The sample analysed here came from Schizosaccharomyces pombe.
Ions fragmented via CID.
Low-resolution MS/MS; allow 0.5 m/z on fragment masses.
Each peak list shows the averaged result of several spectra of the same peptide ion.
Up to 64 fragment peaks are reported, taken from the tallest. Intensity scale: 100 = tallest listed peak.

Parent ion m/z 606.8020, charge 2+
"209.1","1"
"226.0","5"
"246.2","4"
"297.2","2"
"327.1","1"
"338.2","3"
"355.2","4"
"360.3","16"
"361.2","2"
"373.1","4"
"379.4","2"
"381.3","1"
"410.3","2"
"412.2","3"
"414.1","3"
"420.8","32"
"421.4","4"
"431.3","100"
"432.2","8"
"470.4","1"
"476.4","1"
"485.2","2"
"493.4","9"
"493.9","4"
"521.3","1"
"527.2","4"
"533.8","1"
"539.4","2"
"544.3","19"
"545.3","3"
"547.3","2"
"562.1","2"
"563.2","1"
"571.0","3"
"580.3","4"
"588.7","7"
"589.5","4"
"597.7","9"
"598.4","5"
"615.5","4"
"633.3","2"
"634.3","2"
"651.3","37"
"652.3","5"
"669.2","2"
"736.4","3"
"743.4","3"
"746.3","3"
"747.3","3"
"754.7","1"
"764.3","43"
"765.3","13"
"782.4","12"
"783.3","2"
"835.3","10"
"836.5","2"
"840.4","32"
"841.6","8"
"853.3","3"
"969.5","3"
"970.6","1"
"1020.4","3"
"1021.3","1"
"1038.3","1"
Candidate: ENEPQAIANAR
Match probability: 0.99
Lower-ranked matches: none in contention
Mods: none | Molecular formula: C49H81N17O19 | Share of listed intensity explained: 80% | Protein match: Ubiquitin-conjugating enzyme E2 13 (ubc13, O13685)
Labelled peaks: 226.0 (b2-H2O); 246.2 (y2); 355.2 (b3-H2O); 360.3 (y3); 361.2 (y3 isotope); 373.1 (b3); 420.8 (y8++); 431.3 (y4); 432.2 (y4 isotope); 544.3 (y5); 545.3 (y5 isotope); 580.3 (b5-H2O); 597.7 (precursor-H2O++); 615.5 (y6); 651.3 (b6-H2O); 669.2 (b6); 743.4 (y7); 764.3 (b7-H2O); 765.3 (b7-H2O isotope); 782.4 (b7); 783.3 (b7 isotope); 835.3 (b8-H2O); 840.4 (y8); 841.6 (y8 isotope); 853.3 (b8); 969.5 (y9); 970.6 (y9 isotope); 1020.4 (b10-H2O); 1021.3 (b10-H2O isotope)